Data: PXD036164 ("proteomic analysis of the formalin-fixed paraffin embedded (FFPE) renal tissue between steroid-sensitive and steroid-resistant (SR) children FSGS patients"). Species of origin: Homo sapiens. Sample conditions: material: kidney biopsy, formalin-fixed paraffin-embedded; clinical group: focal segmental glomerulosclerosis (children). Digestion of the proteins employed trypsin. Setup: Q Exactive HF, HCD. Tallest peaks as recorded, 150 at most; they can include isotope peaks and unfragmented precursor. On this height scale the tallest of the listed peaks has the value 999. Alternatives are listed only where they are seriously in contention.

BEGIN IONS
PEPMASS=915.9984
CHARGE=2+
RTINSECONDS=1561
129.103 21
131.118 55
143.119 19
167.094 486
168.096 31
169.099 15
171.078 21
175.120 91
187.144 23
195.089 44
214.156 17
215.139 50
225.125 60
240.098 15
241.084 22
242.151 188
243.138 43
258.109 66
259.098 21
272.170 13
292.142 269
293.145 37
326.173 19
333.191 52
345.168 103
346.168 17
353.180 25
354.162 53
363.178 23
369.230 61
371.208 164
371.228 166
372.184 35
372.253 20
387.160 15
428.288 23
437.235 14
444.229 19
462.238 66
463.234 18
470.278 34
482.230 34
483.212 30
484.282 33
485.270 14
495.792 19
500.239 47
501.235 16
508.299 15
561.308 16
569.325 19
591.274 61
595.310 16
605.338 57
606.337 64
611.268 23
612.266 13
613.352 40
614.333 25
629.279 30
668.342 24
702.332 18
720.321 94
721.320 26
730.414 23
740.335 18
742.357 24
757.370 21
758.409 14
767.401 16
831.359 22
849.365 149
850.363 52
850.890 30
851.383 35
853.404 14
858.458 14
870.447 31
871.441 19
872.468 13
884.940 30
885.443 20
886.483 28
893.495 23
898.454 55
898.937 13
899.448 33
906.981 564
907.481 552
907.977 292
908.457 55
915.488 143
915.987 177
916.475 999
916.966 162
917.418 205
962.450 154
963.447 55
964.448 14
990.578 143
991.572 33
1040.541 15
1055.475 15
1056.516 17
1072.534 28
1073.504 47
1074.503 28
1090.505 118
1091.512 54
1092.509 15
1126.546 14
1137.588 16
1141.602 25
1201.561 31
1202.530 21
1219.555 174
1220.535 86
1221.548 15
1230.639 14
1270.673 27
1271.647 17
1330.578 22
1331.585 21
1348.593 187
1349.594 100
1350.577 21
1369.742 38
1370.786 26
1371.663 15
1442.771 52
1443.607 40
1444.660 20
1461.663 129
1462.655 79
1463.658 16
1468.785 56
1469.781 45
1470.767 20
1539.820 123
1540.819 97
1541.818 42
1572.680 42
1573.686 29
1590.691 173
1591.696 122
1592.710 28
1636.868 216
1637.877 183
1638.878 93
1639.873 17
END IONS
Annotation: 175.120 [y1 +R], 757.370 [y7], 870.447 [y8 +I], 485.270 [y9++ +V], 1141.602 [y11 +TA], 1270.673 [y12 +E], 1369.742 [y13 +V], 1468.785 [y14 +V], 1539.820 [y15 +A], 1636.868 [y16 +P], 292.142 [b2 +H[Carbamidomethyl]P], 363.178 [b3 +A], 462.238 [b4 +V], 561.308 [b5 +V], 740.335 [y7-NH3], 345.168 [b3-H2O], 444.229 [b4-H2O], 1230.639 [b12-H2O], 167.094 [a1], 906.981 [parent-H2O++], 371.228 [AVIS internal], 168.096 [a1 13C], 293.145 [b2 13C], 346.168 [b3-H2O 13C], 907.481 [parent-H2O++ 13C], 907.977 [parent-H2O++ 13C2], 1469.781 [y14 13C], 1540.819 [y15 13C], 1541.818 [y15 13C2], 1637.877 [y16 13C], 1638.878 [y16 13C2], 1639.873 [y16 13C3]
Top hit: H[Carbamidomethyl]PAVVETAVISSPDPVR
Reliability: favoured, 75%
Could also be: [Carbamidomethyl]-HPAVVETAVISSPDPVR, outside chance, 15%
The peaks do not settle the modification site.
Precursor neutral mass: 1829.982 Da